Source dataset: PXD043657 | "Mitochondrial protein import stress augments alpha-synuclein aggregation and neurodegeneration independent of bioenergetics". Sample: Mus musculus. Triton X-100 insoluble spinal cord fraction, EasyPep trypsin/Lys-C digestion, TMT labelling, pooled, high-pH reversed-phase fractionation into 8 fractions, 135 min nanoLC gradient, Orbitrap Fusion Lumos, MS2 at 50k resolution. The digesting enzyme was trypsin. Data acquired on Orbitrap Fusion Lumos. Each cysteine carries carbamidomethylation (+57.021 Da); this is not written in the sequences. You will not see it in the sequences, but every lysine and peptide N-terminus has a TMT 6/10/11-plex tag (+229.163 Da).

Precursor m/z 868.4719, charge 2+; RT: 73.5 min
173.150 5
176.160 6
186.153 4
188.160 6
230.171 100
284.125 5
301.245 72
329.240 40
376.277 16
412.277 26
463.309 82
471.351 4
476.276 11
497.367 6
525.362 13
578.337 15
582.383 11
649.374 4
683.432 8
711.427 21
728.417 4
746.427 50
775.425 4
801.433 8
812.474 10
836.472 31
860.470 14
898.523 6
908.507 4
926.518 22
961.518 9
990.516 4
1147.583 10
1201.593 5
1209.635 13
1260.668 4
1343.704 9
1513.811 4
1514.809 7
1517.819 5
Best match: VM(+15.99)LGETNPADSK
Certainty: near certain
Theoretical neutral mass: 1734.9228 Da
Error: +3.7 ppm
Intensity explained: 89%
Backbone bonds with an ion: 10 of 11
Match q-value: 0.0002
Order not fixed by the main ion series: G4-E5
Annotation:
376.277 y1
463.309 y2
578.337 y3
649.374 y4
746.427 y5
860.470 y6
961.518 y7
1147.583 y9
1260.668 y10
329.240 b1
476.276 b2
775.425 b5
990.516 b7
728.417 y5-H2O
1343.704 y11-CH4SO
412.277 b2-CH4SO
525.362 b3-CH4SO
582.383 b4-CH4SO
711.427 b5-CH4SO
812.474 b6-CH4SO
926.518 b7-CH4SO
1209.635 b10-CH4SO
301.245 a1
836.472 p-CH4SO 2+
284.125 internal-PAD
230.171 whole tag